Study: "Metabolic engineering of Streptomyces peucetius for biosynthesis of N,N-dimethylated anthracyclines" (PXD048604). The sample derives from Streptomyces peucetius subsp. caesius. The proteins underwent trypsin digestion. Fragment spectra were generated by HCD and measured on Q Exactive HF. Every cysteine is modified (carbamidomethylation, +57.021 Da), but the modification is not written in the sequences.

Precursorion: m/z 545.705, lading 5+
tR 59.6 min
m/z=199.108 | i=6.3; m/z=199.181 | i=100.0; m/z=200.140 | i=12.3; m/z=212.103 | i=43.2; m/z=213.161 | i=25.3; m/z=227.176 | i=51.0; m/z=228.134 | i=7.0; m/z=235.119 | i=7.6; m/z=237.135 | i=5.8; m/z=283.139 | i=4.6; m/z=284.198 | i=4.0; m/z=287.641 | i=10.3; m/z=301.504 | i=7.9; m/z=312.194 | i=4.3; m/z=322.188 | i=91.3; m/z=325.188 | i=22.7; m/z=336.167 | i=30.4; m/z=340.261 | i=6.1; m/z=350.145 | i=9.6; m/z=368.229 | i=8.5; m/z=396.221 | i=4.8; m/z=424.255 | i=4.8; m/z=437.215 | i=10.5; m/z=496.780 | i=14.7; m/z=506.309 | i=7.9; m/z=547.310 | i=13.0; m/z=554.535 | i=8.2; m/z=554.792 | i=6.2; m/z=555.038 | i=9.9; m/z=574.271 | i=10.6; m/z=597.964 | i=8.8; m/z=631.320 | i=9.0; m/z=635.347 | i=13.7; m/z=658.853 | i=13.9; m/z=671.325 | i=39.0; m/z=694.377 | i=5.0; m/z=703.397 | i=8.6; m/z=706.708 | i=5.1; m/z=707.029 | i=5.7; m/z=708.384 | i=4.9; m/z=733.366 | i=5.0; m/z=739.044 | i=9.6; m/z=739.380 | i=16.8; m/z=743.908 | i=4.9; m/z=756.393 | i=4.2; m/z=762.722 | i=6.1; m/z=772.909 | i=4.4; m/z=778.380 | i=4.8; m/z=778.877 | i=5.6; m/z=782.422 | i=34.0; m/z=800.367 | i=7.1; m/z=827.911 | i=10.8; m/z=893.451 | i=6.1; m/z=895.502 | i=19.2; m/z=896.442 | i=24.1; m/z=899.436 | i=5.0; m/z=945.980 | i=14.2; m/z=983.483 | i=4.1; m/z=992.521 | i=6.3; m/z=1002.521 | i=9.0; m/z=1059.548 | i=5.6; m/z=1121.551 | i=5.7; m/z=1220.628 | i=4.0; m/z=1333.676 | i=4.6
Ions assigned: 322.188 y2; 437.215 y3; 574.271 y4; 287.641 y4++; 671.325 y5; 336.167 y5++; 800.367 y6; 899.436 y7; 778.380 y12++; 827.911 y13++; 896.442 y14++; 597.964 y14+++; 945.980 y15++; 1002.521 y16++; 1059.548 y17++; 739.044 y18+++; 762.722 y19+++; 227.176 b2; 340.261 b3; 199.181 a2; 200.140 int(NI-CO); 212.103 int(PN); 213.161 int(LV); 228.134 int(NI); 235.119 int(PH); 237.135 int(VH); 283.139 int(APN); 284.198 int(LVA); 325.188 int(PNI); 350.145 int(PHD); 424.255 int(PNIV); 739.380 y18+++ M+1; 778.877 y12++ M+1
Best hit: LLLVAPNIVHVERELEVEPHDFR
Conf.: near certain, 99%
PTMs: none | Intensity explained: 71% | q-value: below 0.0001 | Residues whose order the peaks leave open: E12-E16, F22-R23